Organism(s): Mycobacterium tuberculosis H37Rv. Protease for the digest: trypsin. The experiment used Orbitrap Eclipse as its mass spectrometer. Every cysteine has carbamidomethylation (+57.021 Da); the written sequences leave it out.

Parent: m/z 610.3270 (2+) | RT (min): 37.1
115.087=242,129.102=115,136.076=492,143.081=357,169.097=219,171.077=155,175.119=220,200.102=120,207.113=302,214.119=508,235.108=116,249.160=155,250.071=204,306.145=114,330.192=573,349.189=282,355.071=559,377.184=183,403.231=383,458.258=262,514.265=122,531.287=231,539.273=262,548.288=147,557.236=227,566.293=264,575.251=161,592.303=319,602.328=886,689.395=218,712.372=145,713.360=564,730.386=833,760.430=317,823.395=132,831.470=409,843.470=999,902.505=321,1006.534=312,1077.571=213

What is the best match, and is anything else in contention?
1) AAAYLQAQGQAK, probability 99%

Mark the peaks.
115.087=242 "a_2",129.102=115 "y_1-H2O",136.076=492 "imm(Y)",143.081=357 "b_2",169.097=219 "unassigned",171.077=155 "unassigned",175.119=220 "unassigned",200.102=120 "QA internal",207.113=302 "AY-CO internal",214.119=508 "b_3",235.108=116 "AY internal",249.160=155 "unassigned",250.071=204 "unassigned",306.145=114 "AAY internal",330.192=573 "unassigned",349.189=282 "a_4",355.071=559 "unassigned",377.184=183 "b_4",403.231=383 "y_4",458.258=262 "unassigned",514.265=122 "y_5-NH3",531.287=231 "y_5",539.273=262 "unassigned",548.288=147 "unassigned",557.236=227 "unassigned",566.293=264 "y_11-NH3++",575.251=161 "unassigned",592.303=319 "unassigned",602.328=886 "y_6",689.395=218 "unassigned",712.372=145 "unassigned",713.360=564 "y_7-NH3",730.386=833 "y_7",760.430=317 "unassigned",823.395=132 "unassigned",831.470=409 "unassigned",843.470=999 "y_8",902.505=321 "unassigned",1006.534=312 "y_9",1077.571=213 "y_10"

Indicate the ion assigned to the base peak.
You are looking at y_8 at m/z 843.470, which corresponds to the last 8 residues (LQAQGQAK), charge 1+.

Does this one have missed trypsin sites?
No.

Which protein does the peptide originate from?
Uncharacterized protein Rv1488 (Rv1488, P9WPR9), residues 244 to 255.

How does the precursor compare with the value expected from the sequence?
By calculation the m/z is 610.3251, which means an error of +3.1 ppm.